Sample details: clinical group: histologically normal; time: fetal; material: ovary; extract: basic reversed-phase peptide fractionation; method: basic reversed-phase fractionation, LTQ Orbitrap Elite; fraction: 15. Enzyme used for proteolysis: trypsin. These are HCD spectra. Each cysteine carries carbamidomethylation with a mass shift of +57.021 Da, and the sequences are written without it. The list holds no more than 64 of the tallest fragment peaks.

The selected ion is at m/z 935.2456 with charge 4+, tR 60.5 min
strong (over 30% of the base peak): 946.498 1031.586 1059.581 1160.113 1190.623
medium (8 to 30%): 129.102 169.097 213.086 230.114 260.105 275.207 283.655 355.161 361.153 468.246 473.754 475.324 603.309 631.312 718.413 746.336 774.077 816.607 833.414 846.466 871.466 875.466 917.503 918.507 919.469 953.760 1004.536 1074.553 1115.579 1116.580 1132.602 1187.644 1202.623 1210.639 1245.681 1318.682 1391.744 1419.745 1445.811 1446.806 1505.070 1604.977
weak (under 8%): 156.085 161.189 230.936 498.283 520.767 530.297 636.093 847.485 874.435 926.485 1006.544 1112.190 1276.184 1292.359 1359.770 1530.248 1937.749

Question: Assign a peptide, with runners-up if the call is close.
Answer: LVTREEFAIMQTPAGELYDKSIIQSAQQDSIKK (confidence 0.99)

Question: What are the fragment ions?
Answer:
ion	m/z
y1-H2O	129.102
PA internal	169.097
QT internal	230.114
MQ internal	260.105
y2	275.207
PAGE internal	355.161
MQT internal	361.153
PAGEL internal	468.246
b8++	473.754
y4	475.324
b9++	530.297
PAGELY internal	631.312
y6	718.413
y7	846.466
b7	875.466
y8	917.503
a8	918.507
y16++	926.485
b8	946.498
y9	1004.536
a9	1031.586
b9	1059.581
y10-NH3	1115.579
y10-NH3 iso1	1116.580
y10	1132.602
y21++	1160.113
b10	1190.623
y22++	1210.639
y11	1245.681
b11	1318.682
b12	1419.745
y13	1445.811
y13 iso1	1446.806